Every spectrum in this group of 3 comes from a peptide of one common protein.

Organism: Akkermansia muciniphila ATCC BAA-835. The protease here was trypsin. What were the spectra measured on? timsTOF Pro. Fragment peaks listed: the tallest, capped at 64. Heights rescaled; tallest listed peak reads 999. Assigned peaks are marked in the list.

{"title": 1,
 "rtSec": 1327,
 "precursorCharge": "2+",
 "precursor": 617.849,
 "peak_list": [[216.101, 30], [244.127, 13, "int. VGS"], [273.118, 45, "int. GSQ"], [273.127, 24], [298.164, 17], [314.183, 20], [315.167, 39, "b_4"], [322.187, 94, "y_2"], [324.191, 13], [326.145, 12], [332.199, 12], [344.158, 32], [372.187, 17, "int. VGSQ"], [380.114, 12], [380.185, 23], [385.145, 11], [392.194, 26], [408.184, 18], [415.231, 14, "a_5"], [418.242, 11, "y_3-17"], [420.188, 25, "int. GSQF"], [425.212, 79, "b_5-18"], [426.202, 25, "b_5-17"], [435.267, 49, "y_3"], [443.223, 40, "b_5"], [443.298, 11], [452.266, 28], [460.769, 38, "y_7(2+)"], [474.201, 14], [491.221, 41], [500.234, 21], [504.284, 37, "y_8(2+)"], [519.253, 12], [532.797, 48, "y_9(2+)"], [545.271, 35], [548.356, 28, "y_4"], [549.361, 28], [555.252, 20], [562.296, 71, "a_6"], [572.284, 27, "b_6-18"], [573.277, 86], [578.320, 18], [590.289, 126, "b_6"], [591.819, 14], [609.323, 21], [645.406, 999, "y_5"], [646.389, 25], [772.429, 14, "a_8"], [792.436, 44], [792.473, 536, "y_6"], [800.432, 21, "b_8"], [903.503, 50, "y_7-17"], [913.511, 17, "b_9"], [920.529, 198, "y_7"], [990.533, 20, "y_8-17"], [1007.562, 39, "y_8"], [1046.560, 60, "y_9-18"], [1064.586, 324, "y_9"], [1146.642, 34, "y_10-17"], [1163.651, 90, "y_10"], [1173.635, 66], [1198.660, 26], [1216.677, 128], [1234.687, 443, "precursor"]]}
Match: AVGSQFPIIFR
Match confidence: firm, 99%

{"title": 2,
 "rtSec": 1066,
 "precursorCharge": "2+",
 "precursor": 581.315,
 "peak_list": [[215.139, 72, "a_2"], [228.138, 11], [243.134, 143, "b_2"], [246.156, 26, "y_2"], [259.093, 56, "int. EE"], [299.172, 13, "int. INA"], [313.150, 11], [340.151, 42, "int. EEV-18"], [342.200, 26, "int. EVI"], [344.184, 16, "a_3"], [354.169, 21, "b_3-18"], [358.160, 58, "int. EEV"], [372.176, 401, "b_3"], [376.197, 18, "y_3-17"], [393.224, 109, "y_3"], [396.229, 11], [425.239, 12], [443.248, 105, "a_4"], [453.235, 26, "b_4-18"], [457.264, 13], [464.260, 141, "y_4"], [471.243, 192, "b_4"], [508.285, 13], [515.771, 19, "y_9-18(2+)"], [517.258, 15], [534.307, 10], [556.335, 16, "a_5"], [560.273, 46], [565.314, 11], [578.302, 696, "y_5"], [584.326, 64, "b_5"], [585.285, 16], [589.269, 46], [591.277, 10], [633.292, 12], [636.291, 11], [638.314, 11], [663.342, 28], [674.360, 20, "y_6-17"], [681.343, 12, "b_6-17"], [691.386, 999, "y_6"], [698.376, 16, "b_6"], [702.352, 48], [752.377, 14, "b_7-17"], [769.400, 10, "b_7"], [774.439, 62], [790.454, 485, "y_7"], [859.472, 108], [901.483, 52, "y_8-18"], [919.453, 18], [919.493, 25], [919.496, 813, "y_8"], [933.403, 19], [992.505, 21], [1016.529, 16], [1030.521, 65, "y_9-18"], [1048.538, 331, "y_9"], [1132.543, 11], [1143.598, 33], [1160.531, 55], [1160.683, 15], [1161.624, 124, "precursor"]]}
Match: IEEVINAFAR
Match confidence: firm, 99%

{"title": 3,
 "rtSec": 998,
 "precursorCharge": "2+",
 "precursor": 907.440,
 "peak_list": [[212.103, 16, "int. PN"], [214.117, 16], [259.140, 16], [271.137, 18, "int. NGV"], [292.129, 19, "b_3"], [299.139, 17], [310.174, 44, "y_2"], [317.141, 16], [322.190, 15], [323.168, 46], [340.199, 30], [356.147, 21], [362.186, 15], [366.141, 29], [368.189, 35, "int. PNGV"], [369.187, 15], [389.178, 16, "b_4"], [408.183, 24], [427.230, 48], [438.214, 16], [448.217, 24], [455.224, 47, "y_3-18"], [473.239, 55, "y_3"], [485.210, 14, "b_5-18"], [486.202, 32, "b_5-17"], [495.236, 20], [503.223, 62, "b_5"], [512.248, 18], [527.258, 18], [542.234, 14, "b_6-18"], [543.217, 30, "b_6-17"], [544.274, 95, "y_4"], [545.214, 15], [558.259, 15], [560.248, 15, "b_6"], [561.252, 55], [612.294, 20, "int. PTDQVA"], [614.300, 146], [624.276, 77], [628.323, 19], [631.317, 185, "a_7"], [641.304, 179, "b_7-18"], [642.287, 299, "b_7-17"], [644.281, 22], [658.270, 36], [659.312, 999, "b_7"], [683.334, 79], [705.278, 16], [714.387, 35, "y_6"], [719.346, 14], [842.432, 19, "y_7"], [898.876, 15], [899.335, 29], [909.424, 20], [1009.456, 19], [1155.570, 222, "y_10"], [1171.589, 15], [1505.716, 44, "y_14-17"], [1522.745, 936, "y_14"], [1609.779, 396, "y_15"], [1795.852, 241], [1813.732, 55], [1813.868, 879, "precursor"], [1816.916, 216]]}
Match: GFSPNGVPTDQVAAYYK
Match confidence: firm, 99%

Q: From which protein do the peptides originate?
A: NADH:flavin oxidoreductase/NADH oxidase (Amuc_1951, B2UNP8).

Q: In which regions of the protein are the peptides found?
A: GFSPNGVPTDQVAAYYK (27-43), IEEVINAFAR (145-154), AVGSQFPIIFR (213-223).

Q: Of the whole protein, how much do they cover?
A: Of 367 residues, they cover 38 (10%).